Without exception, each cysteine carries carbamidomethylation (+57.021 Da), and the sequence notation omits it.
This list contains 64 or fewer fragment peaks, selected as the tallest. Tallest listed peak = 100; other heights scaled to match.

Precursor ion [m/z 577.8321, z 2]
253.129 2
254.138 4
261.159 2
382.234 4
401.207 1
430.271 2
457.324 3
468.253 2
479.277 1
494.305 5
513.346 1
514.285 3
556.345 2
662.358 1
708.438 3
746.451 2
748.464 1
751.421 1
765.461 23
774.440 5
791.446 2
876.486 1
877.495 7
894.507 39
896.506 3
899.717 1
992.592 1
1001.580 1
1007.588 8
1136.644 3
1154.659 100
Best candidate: FLEGK[hydroxyisobutyryl]IKPH
Probability: 90%
Close rivals: none found
Modifications: hydroxyisobutyrylation on K5
Elemental formula: C55H87N13O14
Theoretical neutral mass: 1153.6495 Da
Share of listed intensity explained: 81%
Cleavages seen: 7 of 8
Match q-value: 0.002
From protein: Protein disulfide-isomerase (P4hb, P09103)
Precursor neutral mass: 1153.650 Da
Cleavage: one end was not made by the enzyme
Residues the ladder does not order: P8-H9
Explained peaks: 253.129 y2, 494.305 y4, 708.438 y5, 765.461 y6, 894.507 y7, 1007.588 y8, 261.159 b2, 774.440 b6, 876.486 y7-H2O, 1154.659 p, 514.285 internal LEGK[hydroxyisobutyryl]

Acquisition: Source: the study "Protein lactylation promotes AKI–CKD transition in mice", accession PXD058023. The biological source of the sample is Mus musculus. Experimental condition: material: kidney. Digestion was done with trypsin. Instrument = timsTOF Pro. The software merged each recognised isotope cluster into one peak at charge 1.